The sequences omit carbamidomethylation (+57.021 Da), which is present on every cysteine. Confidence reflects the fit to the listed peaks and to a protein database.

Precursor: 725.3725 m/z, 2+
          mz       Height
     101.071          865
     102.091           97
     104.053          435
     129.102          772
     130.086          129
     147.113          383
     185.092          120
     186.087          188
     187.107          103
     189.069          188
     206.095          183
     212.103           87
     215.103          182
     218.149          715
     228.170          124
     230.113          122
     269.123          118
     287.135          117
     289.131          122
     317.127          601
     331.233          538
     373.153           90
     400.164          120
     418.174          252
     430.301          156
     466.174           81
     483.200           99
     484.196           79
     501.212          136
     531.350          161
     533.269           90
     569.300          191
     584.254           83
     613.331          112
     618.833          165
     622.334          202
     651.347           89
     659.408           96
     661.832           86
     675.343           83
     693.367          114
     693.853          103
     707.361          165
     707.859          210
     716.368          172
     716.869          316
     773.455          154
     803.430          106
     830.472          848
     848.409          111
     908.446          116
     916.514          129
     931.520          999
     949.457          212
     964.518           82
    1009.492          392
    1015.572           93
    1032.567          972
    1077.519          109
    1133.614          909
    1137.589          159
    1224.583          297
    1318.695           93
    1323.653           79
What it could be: {"MGQTTTGNQTVIAK": "99%"}
Calculated monoisotopic mass: 1448.7293 Da
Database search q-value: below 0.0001
From protein: Phosphatidylserine decarboxylase proenzyme (psd, A0A139LQL9)
Location: 236-249
Organism: Bacteroides intestinalis
Observed mass: 1448.730 Da
Residues the ladder does not order: none
Peak annotations: {"147.113": "y1", "218.149": "y2", "331.233": "y3", "430.301": "y4", "531.350": "y5", "659.408": "y6", "773.455": "y7", "830.472": "y8", "931.520": "y9", "1032.567": "y10", "1133.614": "y11", "1318.695": "y13", "189.069": "b2", "317.127": "b3", "418.174": "b4", "129.102": "y1-H2O", "130.086": "y1-NH3", "622.334": "y12-H2O 2+", "400.164": "b4-H2O", "501.212": "b5-H2O", "289.131": "a3", "716.368": "p-H2O 2+", "186.087": "int GQ", "212.103": "int QT-H2O", "230.113": "int QT", "269.123": "int GQT-H2O", "287.135": "int GQT", "101.071": "Imm-Q", "104.053": "Imm-M"}

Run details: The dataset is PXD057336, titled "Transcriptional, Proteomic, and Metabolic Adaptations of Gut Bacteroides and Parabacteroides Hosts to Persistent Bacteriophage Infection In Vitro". Digestion protease: trypsin. The instrument in this experiment was Orbitrap Exploris 480; ions were fragmented by HCD.